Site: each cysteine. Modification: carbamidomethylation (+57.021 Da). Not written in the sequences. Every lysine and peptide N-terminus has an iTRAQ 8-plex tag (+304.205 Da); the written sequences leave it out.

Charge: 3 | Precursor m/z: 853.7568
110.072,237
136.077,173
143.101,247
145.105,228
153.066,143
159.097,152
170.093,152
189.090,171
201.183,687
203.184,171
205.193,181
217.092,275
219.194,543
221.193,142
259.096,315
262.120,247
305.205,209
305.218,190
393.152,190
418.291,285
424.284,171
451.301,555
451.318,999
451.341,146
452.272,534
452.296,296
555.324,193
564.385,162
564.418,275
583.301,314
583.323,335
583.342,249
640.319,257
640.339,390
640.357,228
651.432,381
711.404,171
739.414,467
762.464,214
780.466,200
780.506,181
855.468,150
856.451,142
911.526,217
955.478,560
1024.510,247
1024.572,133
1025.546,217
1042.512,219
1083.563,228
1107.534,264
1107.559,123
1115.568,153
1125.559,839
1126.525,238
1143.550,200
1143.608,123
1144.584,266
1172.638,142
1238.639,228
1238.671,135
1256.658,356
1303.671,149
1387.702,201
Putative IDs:
1. FMGVDTSTIMFNMESIK - very strong, 99%
Mods: only the fixed ones
Calculated monoisotopic mass: 2558.3044 Da
Error: -21.8 ppm
Bonds covered: 15 of 16
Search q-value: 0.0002
Measured neutral mass: 2558.249 Da
Order taken from the database: D5-T6
Fragment assignments:
189.090	int TS
262.120	int FN
305.218	intact tag
424.284	a1
451.318	y1
452.272	b1
555.324	a2
564.418	y2
583.323	b2
640.339	b3
651.432	y3
739.414	b4
762.464	y4-H2O
780.466	y4
911.526	y5
955.478	b6
1024.510	b7-H2O
1025.546	y6
1042.512	b7
1115.568	a8
1125.559	b8-H2O
1143.550	b8
1172.638	y7
1238.639	b9-H2O
1256.658	b9
1303.671	y8
1387.702	b10

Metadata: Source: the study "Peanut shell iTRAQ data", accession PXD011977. The sample derives from Arachis hypogaea. Proteolysis was carried out with trypsin. Recorded on TripleTOF 5600.